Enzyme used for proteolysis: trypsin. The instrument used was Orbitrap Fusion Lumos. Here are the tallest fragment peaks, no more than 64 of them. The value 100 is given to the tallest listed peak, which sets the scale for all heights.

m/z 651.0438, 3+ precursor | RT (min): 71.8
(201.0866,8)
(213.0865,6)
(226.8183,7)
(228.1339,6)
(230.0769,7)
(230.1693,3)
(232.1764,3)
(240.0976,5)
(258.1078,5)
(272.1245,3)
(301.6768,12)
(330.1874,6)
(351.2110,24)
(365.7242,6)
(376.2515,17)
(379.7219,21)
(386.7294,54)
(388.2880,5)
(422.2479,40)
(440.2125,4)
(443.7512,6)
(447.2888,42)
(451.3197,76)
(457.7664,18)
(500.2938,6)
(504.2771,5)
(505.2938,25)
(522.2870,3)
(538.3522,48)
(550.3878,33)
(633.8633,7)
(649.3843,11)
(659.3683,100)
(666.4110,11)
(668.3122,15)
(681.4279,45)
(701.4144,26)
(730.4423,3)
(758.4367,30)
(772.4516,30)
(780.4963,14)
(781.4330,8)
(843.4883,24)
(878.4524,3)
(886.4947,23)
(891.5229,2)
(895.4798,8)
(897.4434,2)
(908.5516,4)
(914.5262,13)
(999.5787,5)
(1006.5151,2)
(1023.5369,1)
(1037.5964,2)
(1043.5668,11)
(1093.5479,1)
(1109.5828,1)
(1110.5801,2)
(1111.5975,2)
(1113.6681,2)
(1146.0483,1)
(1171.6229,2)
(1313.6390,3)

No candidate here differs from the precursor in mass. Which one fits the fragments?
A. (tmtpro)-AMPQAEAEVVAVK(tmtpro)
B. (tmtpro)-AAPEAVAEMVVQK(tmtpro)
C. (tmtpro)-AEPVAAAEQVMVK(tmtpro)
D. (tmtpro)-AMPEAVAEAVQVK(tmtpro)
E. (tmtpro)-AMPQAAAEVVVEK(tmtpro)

C ((tmtpro)-AEPVAAAEQVMVK(tmtpro)). A count of matched b and y ions gives 3 for A, 8 for B, 14 for C, 3 for D and 2 for E.

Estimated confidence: 0.99
Matched peaks: y1 (451.3197), y2 (550.3878), y3 (681.4279), y4 (780.4963), y5 (908.5516), y6 (1037.5964), b1 (376.2515), b2 (505.2938), b4 (701.4144), b5 (772.4516), b6 (843.4883), b7 (914.5262), b8 (1043.5668), b9 (1171.6229), y5-NH3 (891.5229), int. AAE (272.1245)
Probably mixed in: (tmtpro)-AAPDVQLLM(ox)NDSQNDQSK(tmtpro)/4 at m/z 650.34, with b2 (447.2888), y2 (538.3522), b4 (659.3683), y3 (666.4110), b5 (758.4367), y4 (781.4330), b6 (886.4947), y5 (895.4798), b7 (999.5787), y6 (1023.5369)